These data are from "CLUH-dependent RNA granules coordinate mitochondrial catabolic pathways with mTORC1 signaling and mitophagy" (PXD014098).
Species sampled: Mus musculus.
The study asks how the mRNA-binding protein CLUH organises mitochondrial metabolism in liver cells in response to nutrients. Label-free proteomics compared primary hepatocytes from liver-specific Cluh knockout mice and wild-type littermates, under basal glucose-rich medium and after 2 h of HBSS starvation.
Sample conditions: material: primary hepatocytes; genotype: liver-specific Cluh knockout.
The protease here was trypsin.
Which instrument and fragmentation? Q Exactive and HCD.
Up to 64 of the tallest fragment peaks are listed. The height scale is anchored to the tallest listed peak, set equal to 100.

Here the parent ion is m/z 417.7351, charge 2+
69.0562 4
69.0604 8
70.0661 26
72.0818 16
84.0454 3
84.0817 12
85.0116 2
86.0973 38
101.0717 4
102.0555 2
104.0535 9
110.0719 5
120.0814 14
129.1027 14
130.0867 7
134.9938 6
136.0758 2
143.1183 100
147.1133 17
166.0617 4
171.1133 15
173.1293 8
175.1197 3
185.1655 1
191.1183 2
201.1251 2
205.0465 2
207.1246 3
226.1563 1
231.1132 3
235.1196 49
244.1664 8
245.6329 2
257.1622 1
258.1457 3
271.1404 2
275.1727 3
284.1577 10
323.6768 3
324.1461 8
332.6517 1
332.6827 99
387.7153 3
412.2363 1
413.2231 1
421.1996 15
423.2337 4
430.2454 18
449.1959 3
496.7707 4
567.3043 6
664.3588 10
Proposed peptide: GLPHWPK, probability 99%
Modifications: none
Chemical formula: C41H59N11O8
Theoretical neutral mass: 833.4548 Da
Precursor error: +1.0 ppm
Matched intensity: 79%
Bonds covered: 5 of 6
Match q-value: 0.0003
Protein: Carboxylesterase 1F (Ces1f, Q91WU0)
Location: 511-517
Species: Mus musculus
Observed mass: 833.456 Da
Stretches of unproven order: G1-L2
Peak annotations:
69.0562 4 ?
69.0604 8 ?
70.0661 26 immonium P
72.0818 16 ?
84.0454 3 ?
84.0817 12 immonium K-NH3
85.0116 2 ?
86.0973 38 immonium L/I
101.0717 4 ?
102.0555 2 ?
104.0535 9 ?
110.0719 5 immonium H
120.0814 14 ?
129.1027 14 y1-H2O
130.0867 7 y1-NH3
134.9938 6 ?
136.0758 2 ?
143.1183 100 a2
147.1133 17 y1
166.0617 4 ?
171.1133 15 b2
173.1293 8 ?
175.1197 3 ?
185.1655 1 ?
191.1183 2 ?
201.1251 2 ?
205.0465 2 ?
207.1246 3 internal PH-CO
226.1563 1 y2-H2O
231.1132 3 ?
235.1196 49 internal PH
244.1664 8 y2
245.6329 2 ?
257.1622 1 ?
258.1457 3 ?
271.1404 2 ?
275.1727 3 ?
284.1577 10 y4^2+
323.6768 3 ?
324.1461 8 internal HW
332.6517 1 ?
332.6827 99 y5^2+
387.7153 3 ?
412.2363 1 y3-H2O
413.2231 1 y3-NH3
421.1996 15 internal PHW
423.2337 4 ?
430.2454 18 y3
449.1959 3 ?
496.7707 4 ?
567.3043 6 y4
664.3588 10 y5